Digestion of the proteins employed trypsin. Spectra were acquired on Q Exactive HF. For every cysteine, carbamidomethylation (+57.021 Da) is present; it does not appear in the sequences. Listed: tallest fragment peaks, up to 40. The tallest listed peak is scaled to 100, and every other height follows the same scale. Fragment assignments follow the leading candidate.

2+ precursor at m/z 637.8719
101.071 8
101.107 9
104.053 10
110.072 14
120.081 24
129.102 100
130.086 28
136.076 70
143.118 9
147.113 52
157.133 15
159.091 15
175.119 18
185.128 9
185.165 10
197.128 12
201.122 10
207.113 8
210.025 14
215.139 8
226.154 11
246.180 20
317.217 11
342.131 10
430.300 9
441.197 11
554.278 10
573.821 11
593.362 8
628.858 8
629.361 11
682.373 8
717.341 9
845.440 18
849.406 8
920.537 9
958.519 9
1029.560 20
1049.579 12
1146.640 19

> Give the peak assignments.
y1 +K 147.113
y2 +V 246.180
y3 +A 317.217
y4 +L 430.300
y5 +Y 593.362
y8 +DVI 920.537
y9 +E 1049.579
y10 +P 1146.640
y10^2+ 573.821
b2 +KP 226.154
b6 682.373
b7 +Y 845.440
b8 +L 958.519
b9 +A 1029.560
y1-18 129.102
y1-17 130.086
a1 101.107
prec-18^2+ 628.858
prec-17^2+ 629.361
internal LA-28 157.133
internal LA 185.128
internal PED 342.131
internal PEDV 441.197
internal PEDVI 554.278
internal PEDVIY 717.341
imm Y 136.076

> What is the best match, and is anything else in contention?
KPEDVIYLAVK
Confidence: 99%

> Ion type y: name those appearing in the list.
y1, y2, y3, y4, y5, y8, y9 and y10.

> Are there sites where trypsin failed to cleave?
It has none.